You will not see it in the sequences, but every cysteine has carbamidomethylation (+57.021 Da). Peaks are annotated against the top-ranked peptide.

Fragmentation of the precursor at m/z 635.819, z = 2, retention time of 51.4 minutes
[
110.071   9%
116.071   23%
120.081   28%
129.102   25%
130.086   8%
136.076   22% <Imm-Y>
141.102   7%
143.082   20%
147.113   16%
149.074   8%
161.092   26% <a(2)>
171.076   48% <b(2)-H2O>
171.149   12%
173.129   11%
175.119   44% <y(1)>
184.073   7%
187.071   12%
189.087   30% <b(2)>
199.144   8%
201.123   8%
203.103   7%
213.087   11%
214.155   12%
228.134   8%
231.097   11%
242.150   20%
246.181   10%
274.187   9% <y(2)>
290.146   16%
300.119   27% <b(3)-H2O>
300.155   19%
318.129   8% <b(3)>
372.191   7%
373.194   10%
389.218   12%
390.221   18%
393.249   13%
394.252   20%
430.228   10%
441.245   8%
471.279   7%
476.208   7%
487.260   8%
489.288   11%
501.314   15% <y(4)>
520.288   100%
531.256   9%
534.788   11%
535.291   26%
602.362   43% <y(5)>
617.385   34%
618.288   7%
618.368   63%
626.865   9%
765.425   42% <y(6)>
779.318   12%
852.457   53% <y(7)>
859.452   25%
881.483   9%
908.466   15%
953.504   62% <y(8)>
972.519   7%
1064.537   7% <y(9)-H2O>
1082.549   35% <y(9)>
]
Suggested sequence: STETSYTNLVR (99%)
Formula: C53H87N15O21; Calculated mass: 1269.6201 Da; From protein: RNA helicase (A0A0F7SVN7); Residues: 632-642; Neutral mass: 1269.623 Da

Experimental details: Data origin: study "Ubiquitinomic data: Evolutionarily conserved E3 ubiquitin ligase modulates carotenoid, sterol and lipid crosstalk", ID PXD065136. Source species: Phaffia rhodozyma. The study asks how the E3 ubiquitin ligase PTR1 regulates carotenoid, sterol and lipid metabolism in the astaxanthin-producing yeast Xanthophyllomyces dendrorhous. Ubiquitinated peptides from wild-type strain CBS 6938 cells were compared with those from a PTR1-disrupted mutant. The sample: strain: CBS 6938; genotype: wild type; material: cells; time: 12 h culture; extract: K-ε-GG ubiquitin remnant peptide enrichment. Proteolytic enzyme: trypsin. Precursors were fragmented using HCD; instrument: Q Exactive HF-X.